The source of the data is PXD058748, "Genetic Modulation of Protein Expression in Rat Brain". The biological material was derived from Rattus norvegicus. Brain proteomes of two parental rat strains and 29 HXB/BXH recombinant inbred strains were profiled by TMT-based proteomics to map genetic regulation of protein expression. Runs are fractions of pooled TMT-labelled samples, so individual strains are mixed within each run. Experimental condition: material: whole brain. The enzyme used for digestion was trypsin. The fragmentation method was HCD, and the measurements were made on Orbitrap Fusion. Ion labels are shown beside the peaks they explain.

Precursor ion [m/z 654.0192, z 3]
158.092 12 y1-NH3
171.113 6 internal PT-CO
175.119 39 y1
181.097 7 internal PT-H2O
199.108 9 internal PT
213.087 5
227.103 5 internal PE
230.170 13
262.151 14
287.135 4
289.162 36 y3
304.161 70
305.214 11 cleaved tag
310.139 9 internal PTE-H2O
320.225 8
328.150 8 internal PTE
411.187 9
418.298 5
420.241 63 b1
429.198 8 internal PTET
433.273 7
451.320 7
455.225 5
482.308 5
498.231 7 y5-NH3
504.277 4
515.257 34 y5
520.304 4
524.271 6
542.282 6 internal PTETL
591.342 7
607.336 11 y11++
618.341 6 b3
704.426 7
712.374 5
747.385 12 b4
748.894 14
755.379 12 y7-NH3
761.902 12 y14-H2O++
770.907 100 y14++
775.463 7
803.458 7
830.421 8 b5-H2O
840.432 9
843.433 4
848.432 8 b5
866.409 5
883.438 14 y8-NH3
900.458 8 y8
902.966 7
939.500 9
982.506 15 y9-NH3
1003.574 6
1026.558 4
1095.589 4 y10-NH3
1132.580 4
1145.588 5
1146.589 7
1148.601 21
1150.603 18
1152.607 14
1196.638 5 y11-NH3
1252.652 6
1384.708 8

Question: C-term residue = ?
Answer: It is arginine (R).

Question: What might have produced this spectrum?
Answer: (+304.21)-DPTETLVQTRPEGGR
Assignment confidence: high